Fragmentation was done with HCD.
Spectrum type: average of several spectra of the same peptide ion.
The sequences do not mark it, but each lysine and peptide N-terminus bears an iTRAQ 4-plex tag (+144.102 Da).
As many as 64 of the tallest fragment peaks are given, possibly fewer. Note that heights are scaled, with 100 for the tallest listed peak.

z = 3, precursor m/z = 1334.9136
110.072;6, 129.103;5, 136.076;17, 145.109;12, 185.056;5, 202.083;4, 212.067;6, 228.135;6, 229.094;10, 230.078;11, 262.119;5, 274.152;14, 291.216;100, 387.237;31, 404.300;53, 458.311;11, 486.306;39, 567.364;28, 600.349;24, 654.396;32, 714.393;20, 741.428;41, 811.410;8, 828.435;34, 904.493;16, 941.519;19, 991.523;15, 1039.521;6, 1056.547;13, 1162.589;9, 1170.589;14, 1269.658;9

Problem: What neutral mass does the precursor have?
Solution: The expression (m/z − 1.00728) × 3 evaluates to 4001.719 Da.

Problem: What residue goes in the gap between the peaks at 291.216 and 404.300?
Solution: That is a gap of 113.084, so it matches leucine or isoleucine (L/I) (residue mass 113.084).

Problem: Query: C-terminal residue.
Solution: K, that is, lysine.

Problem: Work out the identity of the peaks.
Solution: 291.22 -> y1 +K; 404.30 -> y2 +I; 567.36 -> y3 +Y; 654.40 -> y4 +S; 741.43 -> y5 +S; 904.49 -> y6 +Y; 991.52 -> y7 +S; 1162.59 -> y9 +GN; 274.15 -> b1 +E; 387.24 -> b2 +L; 486.31 -> b3 +V; 600.35 -> b4 +N; 714.39 -> b5 +N; 828.44 -> b6 +N; 941.52 -> b7 +I; 1056.55 -> b8 +D; 1170.59 -> b9 +N; 1269.66 -> b10 +V; 811.41 -> b6-NH3; 1039.52 -> b8-NH3; 458.31 -> a3; 202.08 -> NS internal; 228.14 -> NI internal; 229.09 -> NN internal; 230.08 -> DN internal; 262.12 -> NF internal; 136.08 -> immonium Y; 145.11 -> whole tag

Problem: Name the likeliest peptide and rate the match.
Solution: ELVNNNIDNVNFNDDDDNNYDDDGNSYSSYIK (0.99)

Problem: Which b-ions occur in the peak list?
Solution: b1, b2, b3, b4, b5, b6, b7, b8, b9 and b10.

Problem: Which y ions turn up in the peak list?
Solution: y1, y2, y3, y4, y5, y6, y7 and y9.